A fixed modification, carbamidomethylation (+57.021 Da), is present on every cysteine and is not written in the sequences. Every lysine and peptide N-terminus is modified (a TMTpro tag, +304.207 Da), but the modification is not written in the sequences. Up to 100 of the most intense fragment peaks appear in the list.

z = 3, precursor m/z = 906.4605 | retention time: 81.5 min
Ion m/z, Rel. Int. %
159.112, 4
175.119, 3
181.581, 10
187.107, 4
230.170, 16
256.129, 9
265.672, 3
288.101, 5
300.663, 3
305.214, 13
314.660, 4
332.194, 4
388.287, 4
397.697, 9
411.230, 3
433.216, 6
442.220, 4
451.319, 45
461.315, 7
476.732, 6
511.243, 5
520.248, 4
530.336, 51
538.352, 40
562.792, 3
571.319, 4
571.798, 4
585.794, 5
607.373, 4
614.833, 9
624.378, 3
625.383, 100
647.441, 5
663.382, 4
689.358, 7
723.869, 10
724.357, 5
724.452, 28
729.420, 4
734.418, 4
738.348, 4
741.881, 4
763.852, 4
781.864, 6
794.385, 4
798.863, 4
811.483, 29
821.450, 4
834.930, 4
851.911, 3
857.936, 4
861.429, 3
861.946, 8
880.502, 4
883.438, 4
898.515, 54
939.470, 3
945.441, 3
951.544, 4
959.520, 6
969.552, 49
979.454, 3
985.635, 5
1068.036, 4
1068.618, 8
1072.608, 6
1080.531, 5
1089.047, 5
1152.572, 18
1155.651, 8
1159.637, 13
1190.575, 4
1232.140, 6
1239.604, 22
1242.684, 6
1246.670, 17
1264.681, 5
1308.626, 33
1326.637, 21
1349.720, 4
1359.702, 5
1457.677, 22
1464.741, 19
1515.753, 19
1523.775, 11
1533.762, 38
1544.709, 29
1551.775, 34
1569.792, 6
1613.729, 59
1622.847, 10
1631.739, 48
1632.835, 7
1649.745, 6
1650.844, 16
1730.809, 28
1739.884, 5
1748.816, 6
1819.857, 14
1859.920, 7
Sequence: RS(+79.97)PSASSLSSMSSVASSVSSK (firm, 99%)
Modifications: phosphorylation on S2
Elemental formula: C96[13C]14H192N27[15N]4O43PS
Monoisotopic mass: 2716.3600 Da
Precursor error: -0.1 ppm
Cleavages seen: 14 of 20
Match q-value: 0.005
Species: Mus musculus
Neutral mass: 2716.360 Da
Residues whose order the peaks leave open: P3-A5, S6-L8, S9-M11
Peak annotations:
159.112 → int. SV-CO
187.107 → int. SV
256.129 → int. PSA
265.672 → b2-H3PO4²⁺
305.214 → tag ion
314.660 → b2²⁺
397.697 → b4-H2O²⁺
433.216 → b5-H2O²⁺
442.220 → b5²⁺
451.319 → y1
461.315 → b1
476.732 → b6-H2O²⁺
520.248 → b7-H2O²⁺
530.336 → b2-H3PO4
538.352 → y2
585.794 → b8²⁺
607.373 → y3-H2O
625.383 → y3
689.358 → b11-H3PO4²⁺
724.452 → y4
738.348 → b11²⁺
781.864 → b12²⁺
794.385 → b4-H2O
811.483 → y5
880.502 → y6-H2O
883.438 → b5
898.515 → y6
945.441 → b16-NH3²⁺
951.544 → y7-H2O
959.520 → b7-H3PO4
969.552 → y7
1068.618 → y8
1072.608 → b8-H3PO4
1152.572 → b8-H2O
1155.651 → y9
1159.637 → b9-H3PO4
1239.604 → b9-H2O
1242.684 → y10
1246.670 → b10-H3PO4
1326.637 → b10-H2O
1457.677 → b11-H2O
1464.741 → b12-H3PO4
1544.709 → b12-H2O
1551.775 → b13-H3PO4
1631.739 → b13-H2O
1649.745 → b13
1650.844 → b14-H3PO4
1730.809 → b14-H2O
1748.816 → b14
1819.857 → b15

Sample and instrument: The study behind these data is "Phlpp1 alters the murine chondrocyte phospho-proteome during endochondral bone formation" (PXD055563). The sample under study is from Mus musculus. Recorded for this sample: material: chondrocytes; extract: phosphopeptide enriched (Fe-NTA); fraction: 04. Protein digestion was performed with trypsin. MS used: Orbitrap Fusion Lumos.